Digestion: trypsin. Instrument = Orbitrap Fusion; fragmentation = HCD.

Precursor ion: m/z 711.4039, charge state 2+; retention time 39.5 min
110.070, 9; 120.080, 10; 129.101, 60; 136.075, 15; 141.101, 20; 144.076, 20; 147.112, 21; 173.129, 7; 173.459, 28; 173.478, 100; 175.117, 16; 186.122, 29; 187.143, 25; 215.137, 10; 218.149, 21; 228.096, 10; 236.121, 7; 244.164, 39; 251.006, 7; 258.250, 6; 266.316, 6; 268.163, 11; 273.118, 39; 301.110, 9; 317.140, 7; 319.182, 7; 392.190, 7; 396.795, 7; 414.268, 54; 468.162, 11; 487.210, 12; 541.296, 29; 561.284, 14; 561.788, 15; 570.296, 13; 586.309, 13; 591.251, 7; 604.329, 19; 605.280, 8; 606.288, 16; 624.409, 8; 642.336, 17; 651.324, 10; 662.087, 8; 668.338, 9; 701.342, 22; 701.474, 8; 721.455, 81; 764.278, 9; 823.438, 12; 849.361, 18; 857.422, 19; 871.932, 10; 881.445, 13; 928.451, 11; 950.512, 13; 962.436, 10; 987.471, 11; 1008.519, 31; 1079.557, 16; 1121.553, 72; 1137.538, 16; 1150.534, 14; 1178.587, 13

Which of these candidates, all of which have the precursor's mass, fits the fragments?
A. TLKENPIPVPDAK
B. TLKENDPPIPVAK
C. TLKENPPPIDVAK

B, sequence TLKENDPPIPVAK.

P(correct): 99%
Peak annotations: 129.101 -> y1-H2O, 147.112 -> y1, 187.143 -> a2, 215.137 -> b2, 218.149 -> y2, 268.163 -> internal-PVA, 414.268 -> y4, 487.210 -> internal-KEND, 586.309 -> b5, 604.329 -> y11^2+, 624.409 -> y6, 701.342 -> b6, 721.455 -> y7, 950.512 -> y9, 1008.519 -> b9, 1079.557 -> y10